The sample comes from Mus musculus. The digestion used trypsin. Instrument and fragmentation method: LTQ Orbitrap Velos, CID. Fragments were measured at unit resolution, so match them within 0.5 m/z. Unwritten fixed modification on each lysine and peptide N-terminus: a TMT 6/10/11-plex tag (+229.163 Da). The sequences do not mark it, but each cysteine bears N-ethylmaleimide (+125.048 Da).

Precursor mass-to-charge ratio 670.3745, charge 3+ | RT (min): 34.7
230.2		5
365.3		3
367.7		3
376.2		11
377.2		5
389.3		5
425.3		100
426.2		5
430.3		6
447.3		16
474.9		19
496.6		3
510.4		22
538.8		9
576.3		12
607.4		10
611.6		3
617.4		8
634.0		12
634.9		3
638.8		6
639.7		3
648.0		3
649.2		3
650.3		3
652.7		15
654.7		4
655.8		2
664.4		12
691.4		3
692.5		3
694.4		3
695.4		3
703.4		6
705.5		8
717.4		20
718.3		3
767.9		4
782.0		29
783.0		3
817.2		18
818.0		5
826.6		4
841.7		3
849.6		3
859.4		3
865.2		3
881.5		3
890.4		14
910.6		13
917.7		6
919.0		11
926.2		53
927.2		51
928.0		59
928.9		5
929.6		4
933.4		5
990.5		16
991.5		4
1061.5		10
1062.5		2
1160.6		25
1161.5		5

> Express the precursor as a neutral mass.
Applying (m/z − 1.00728) × 3 yields 2008.102 Da.

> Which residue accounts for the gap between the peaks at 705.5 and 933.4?
The step is 227.9; cysteine (C) with N-ethylmaleimide has residue mass 228.1 and matches it.

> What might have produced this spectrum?
FKDVAGCEEAK
Confidence: secure, 99%
Not ruled out: none found

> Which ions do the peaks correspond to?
{"y1": 376.2, "y2": 447.3, "y3": 576.3, "y4": 705.5, "y5": 933.4, "y6": 990.5, "y7": 1061.5, "y8": 1160.6, "y10++": 817.2, "b2++": 367.7, "b3": 849.6, "b3++": 425.3, "b4++": 474.9, "b5++": 510.4, "b6++": 538.8, "b7++": 652.7, "b9++": 782.0, "y2-NH3": 430.3, "b8++ or b2-NH3": 717.4, "parent-H2O+++": 664.4, "y6 isotope": 991.5, "y7 isotope": 1062.5, "y8 isotope": 1161.5}

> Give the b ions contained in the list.
b2, b3, b4, b5, b6, b7 and b9.

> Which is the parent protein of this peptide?
Mitochondrial inner membrane m-AAA protease component AFG3L2 (Afg3l2, Q8JZQ2), residues 306 to 316.

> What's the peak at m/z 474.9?
m/z 474.9, ion b4++, the first 4 residues (FKDV), charge 2+.

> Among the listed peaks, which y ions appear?
y1, y2, y3, y4, y5, y6, y7, y8 and y10.